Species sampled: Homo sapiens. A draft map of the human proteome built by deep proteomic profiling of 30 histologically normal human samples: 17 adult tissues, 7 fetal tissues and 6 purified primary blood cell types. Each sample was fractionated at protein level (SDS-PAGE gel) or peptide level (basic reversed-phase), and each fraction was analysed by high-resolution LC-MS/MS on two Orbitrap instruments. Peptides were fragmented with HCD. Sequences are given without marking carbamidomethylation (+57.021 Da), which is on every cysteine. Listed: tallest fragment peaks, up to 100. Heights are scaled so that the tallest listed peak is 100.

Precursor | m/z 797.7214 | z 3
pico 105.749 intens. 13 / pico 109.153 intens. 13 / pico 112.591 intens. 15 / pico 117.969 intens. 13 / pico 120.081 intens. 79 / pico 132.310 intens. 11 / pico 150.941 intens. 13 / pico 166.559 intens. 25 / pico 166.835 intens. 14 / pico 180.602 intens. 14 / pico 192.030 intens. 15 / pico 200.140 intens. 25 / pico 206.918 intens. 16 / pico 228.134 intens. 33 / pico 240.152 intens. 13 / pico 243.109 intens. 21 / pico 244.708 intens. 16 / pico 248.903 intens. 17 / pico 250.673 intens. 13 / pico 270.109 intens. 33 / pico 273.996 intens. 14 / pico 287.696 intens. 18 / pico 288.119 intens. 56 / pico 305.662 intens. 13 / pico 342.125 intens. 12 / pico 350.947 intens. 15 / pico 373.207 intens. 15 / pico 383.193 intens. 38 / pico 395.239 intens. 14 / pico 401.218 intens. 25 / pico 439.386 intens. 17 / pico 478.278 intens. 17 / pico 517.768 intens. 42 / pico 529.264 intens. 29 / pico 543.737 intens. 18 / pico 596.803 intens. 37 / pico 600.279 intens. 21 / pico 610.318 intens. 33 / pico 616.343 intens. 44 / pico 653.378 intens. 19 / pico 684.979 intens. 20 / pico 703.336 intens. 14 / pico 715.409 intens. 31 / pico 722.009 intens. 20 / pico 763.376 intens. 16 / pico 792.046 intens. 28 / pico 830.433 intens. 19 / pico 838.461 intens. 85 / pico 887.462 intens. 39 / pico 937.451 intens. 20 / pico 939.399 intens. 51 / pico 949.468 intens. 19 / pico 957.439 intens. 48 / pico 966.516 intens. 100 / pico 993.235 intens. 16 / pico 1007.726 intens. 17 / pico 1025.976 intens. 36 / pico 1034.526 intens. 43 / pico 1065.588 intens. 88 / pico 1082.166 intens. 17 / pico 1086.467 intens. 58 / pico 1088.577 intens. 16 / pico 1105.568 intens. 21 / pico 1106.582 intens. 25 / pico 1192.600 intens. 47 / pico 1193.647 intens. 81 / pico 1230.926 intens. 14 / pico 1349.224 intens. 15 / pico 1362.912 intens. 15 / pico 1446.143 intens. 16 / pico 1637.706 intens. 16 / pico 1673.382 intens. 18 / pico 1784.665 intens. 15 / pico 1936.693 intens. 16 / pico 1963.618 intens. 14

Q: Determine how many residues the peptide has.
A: Residue count: 21.

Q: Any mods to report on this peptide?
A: Modifications to report: none.

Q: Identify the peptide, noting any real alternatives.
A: NILHDDCAFLSAFGDVSKPER
Confidence in the match: 99%

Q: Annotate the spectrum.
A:
120.081 immonium F
200.140 a2
228.134 b2
401.218 y3
478.278 b4
517.768 y9++
543.737 b9++
596.803 y11++
600.279 b10++
616.343 y5
715.409 y6
722.009 y19+++
792.046 precursor-NH3+++
830.433 y7
887.462 y8
939.399 b8
957.439 y17++
1025.976 y18++
1034.526 y9
1086.467 b9
1105.568 y10
1192.600 y11